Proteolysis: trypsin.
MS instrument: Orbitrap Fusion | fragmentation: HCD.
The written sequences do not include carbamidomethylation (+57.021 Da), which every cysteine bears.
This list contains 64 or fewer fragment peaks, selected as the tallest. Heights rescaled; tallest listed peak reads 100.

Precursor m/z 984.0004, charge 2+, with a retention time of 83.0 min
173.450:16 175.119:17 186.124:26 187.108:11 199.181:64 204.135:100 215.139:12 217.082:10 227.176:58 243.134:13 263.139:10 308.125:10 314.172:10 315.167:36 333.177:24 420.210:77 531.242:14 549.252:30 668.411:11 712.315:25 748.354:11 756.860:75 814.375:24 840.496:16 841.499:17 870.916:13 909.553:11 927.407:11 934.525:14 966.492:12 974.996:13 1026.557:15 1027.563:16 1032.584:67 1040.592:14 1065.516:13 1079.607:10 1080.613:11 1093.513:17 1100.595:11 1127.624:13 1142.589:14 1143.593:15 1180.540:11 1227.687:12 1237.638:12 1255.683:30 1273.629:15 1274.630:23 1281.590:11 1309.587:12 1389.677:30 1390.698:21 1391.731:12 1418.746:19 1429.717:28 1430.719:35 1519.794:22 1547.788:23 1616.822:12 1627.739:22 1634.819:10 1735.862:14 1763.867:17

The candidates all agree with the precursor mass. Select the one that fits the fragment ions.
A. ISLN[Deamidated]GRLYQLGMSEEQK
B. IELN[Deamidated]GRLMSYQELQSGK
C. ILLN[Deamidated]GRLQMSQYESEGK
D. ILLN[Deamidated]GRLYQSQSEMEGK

Candidate C. Matching b and y ions: 0 for A, 3 for B, 20 for C and 10 for D.

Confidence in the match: secure, 99%
Fragment assignments: 204.135 (y2), 333.177 (y3), 420.210 (y4), 549.252 (y5), 712.315 (y6), 927.407 (y8), 756.860 (y13^2), 1627.739 (y14), 814.375 (y14^2), 870.916 (y15^2), 227.176 (b2), 668.411 (b6), 909.553 (b8), 1040.592 (b9), 1127.624 (b10), 1255.683 (b11), 1418.746 (b12), 1547.788 (b13), 1634.819 (b14), 1763.867 (b15), 186.124 (y2-18), 187.108 (y2-17), 315.167 (y3-18), 531.242 (y5-18), 1281.590 (y11-18), 748.354 (y13-17^2), 1616.822 (b14-18), 199.181 (a2), 1227.687 (a11), 1519.794 (a13), 1735.862 (a15), 974.996 (precursor-18^2), 217.082 (int(ES))